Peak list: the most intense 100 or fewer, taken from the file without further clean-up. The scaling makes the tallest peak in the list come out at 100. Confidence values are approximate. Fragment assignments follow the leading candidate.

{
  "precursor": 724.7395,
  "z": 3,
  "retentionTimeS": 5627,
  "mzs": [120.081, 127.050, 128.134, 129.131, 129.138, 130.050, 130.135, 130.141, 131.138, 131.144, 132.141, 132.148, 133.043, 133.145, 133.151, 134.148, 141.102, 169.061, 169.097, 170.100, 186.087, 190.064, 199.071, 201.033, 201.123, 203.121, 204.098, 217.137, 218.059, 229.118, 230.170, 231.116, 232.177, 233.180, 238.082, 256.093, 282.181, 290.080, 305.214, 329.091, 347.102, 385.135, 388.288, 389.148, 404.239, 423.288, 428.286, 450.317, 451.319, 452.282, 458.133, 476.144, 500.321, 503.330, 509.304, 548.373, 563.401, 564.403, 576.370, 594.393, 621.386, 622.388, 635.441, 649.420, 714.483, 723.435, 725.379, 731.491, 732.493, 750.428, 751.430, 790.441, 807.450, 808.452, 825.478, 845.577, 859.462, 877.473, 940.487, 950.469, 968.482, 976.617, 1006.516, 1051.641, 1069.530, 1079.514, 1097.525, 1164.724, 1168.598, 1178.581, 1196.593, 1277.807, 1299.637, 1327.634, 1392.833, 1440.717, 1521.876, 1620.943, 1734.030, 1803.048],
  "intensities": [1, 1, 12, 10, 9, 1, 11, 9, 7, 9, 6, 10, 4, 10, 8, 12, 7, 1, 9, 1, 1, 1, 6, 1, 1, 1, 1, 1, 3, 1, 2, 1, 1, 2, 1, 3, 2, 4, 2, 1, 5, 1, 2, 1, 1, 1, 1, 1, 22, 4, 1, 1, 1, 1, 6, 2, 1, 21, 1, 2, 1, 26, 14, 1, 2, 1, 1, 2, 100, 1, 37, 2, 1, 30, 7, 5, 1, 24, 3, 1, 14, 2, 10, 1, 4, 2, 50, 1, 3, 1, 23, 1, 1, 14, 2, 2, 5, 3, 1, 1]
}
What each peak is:
451.319 → y1
564.403 → y2
635.441 → y3
732.493 → y4
845.577 → y5
423.288 → y5²⁺
976.617 → y6
452.282 → b1
509.304 → b2
622.388 → b3
751.430 → b4
808.452 → b5
968.482 → b6
1097.525 → b7
1196.593 → b8
1327.634 → b9
1440.717 → b10
714.483 → y4-H2O
790.441 → b5-H2O
950.469 → b6-H2O
1079.514 → b7-H2O
1178.581 → b8-H2O
594.393 → a3
723.435 → a4
940.487 → a6
1069.530 → a7
1168.598 → a8
1299.637 → a9
141.102 → internal-PA-CO
169.097 → internal-PA
190.064 → internal-GC[Carbamidomethyl]-CO
201.123 → internal-EV-CO
203.121 → internal-VM-CO
218.059 → internal-GC[Carbamidomethyl]
229.118 → internal-EV
231.116 → internal-VM
282.181 → internal-IPA
290.080 → internal-C[Carbamidomethyl]E
329.091 → internal-EGC[Carbamidomethyl]-H2O
347.102 → internal-EGC[Carbamidomethyl]
389.148 → internal-C[Carbamidomethyl]EV
476.144 → internal-EGC[Carbamidomethyl]E
120.081 → imm(F)
133.043 → imm(C(cam))
305.214 → tag ion
128.134 → reporter
129.131 → reporter
129.138 → reporter
130.135 → reporter
130.141 → reporter
131.138 → reporter
131.144 → reporter
132.141 → reporter
132.148 → reporter
133.145 → reporter
133.151 → reporter
134.148 → reporter
170.100 → internal-PA isotope
What it could be:
1) [TMTpro]-FGLEGC[Carbamidomethyl]EVMIPALK[TMTpro] 99%
Modifications: a TMTpro tag on the N-terminus, carbamidomethylation on C6 and a TMTpro tag on K14
Molecular formula: C86[13C]14H164N18[15N]4O26S2
Precursor error: -0.6 ppm
Matched intensity: 86%
Backbone bonds with an ion: 13 of 13
From protein: 2-oxoglutarate dehydrogenase-like, mitochondrial (Ogdhl, D3ZQD3)
Protein's organism: Rattus norvegicus

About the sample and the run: The sample comes from Rattus norvegicus. Experimental condition: material: hippocampus; time: aged (70 weeks old at start); tmt mix: ethanol gavage and water gavage rats; fraction: 11. Proteolysis was carried out with trypsin. MS used: Q Exactive HF.